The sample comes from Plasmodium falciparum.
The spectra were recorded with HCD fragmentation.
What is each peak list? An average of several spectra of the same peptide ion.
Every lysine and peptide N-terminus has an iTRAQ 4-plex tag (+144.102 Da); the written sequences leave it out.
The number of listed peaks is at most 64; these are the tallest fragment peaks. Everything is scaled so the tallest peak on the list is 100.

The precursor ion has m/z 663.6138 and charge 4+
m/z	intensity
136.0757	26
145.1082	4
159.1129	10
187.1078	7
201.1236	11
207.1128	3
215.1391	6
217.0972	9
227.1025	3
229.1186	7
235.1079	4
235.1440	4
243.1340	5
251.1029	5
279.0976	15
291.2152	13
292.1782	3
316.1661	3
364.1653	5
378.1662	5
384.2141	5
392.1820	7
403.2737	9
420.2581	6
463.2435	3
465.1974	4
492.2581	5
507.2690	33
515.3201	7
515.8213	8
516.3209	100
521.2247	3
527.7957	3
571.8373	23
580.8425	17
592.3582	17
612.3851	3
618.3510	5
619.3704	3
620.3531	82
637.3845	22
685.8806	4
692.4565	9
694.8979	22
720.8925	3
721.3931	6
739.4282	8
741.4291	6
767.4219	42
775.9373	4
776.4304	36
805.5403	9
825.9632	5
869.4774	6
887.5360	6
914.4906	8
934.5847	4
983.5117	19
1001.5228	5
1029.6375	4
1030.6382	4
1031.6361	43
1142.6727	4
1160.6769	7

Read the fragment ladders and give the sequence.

The precursor at m/z 663.6138, charge 4+, has a neutral mass of 2650.426 Da.

y ions, from the C-terminus, starting at water plus a proton (19.018):
y1 291.2152: +272.1974 = K(+144.10)
y2 420.2581: +129.0429 = E
y3 692.4565: +272.1984 = K(+144.10)
y4 805.5403: +113.0838 = L/I
y5 934.5847: +129.0444 = E
y6 1031.6361: +97.0514 = P
y7 1160.6769: +129.0408 = E
Last y ion to whole peptide (MH+): 1490.76 = a gap, left open

Take a proton (1.007) as the start and read the b series from the N-terminus:
b1 292.1782: +291.1709 = F with the terminal +144.10
b3 507.2690: +215.0908 = a gap (could be N + T, or Q + S, in either order)
b4 620.3531: +113.0841 = L/I
b5 767.4219: +147.0688 = F
b6 914.4906: +147.0687 = F
b7 1001.5228: +87.0322 = S

From b 1001.5228, y 1160.6769 and the neutral mass: 490.24 = a gap, left open

Sequence with mass gaps: F<gap 215.0908>LFFS<gap 490.24>EPELKEK. Each L may be isoleucine.

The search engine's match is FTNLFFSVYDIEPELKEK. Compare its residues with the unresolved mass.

- TN: calculated 215.091, observed 215.0908
- VYDI: calculated 490.243, observed 490.24
Calculated mass 2650.426 Da; observed 2650.426 Da.

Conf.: 99%
Peak annotations:
y6 2+: 516.3209
b4: 620.3531
y6: 1031.6361
b5: 767.4219
y10 2+: 776.4304
b3: 507.2690
imm Y: 136.0757
y7-H2O 2+: 571.8373
y8 2+: 637.3845
y9 2+: 694.8979
b7-H2O: 983.5117
a4: 592.3582
y7 2+: 580.8425
YD internal: 279.0976
y1: 291.2152
DI-CO internal: 201.1236
SV-CO internal: 159.1129
FS-H2O internal: 217.0972
y4 2+: 403.2737
y4: 805.5403
y3: 692.4565
b6: 914.4906
a5: 739.4282
DI internal: 229.1186
YDI internal: 392.1820
SV internal: 187.1078
y7: 1160.6769
y2: 420.2581
IE-CO internal: 215.1391
y12 2+: 869.4774
PELKE internal: 741.4291
b7: 1001.5228
IE internal: 243.1340
VYD internal: 378.1662
y11 2+: 825.9632
YD-CO internal: 251.1029
cleaved tag: 145.1082
SVYD internal: 465.1974
FS internal: 235.1079
y5: 934.5847
y7-H2O: 1142.6727
b1: 292.1782
YDIE internal: 521.2247
EP internal: 227.1025
PELK internal: 612.3851
FS-CO internal: 207.1128